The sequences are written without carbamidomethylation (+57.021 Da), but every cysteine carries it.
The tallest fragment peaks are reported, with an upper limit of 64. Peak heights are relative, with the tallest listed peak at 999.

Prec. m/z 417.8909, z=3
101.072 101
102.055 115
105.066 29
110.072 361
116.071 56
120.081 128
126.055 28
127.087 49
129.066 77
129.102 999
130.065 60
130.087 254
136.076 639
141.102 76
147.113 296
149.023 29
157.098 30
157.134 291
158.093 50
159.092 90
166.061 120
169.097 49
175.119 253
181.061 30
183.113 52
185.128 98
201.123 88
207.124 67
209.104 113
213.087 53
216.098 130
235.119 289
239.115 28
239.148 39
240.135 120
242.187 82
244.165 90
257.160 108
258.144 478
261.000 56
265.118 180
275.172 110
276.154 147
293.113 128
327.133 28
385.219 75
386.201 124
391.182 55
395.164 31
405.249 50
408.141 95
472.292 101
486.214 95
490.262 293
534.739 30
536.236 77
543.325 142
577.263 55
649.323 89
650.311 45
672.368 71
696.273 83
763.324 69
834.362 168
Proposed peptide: LKYEDLSQQK
P(correct): 99%
Other contenders: none in contention
Formula: C55H90N14O19
Mass error: +0.2 ppm
Matched intensity: 47%
Cleavages seen: 6 of 9
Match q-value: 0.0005
Species: Phaeodactylum tricornutum
Stretches of unproven order: L1-K2, E4-D5, S7-Q8
Ions assigned: {"101.072": "Imm-Q", "102.055": "Imm-E", "129.102": "y1-H2O", "130.087": "y1-NH3", "136.076": "Imm-Y", "147.113": "y1", "242.187": "b2", "257.160": "y2-H2O", "258.144": "y2-NH3", "275.172": "y2", "385.219": "y3-H2O", "386.201": "y3-NH3", "405.249": "b3", "408.141": "int. YED", "490.262": "y4", "536.236": "int. KYED", "649.323": "b5"}
Probably co-isolated: LAPHAGEWDEK, charge 3, m/z 418.20; its peaks: b2 185.128, y2 276.154, y3 391.182, y4 577.263, y6 763.324, y7 834.362

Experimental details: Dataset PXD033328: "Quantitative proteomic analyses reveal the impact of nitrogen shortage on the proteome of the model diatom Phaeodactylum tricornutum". Origin (species): Phaeodactylum tricornutum. Recorded for this sample: strain: Pt1 CCMP2561; material: cells; time: 7 days. Proteins were cut into peptides with trypsin. The mass spectrometer used was Q Exactive HF, with HCD as the fragmentation method.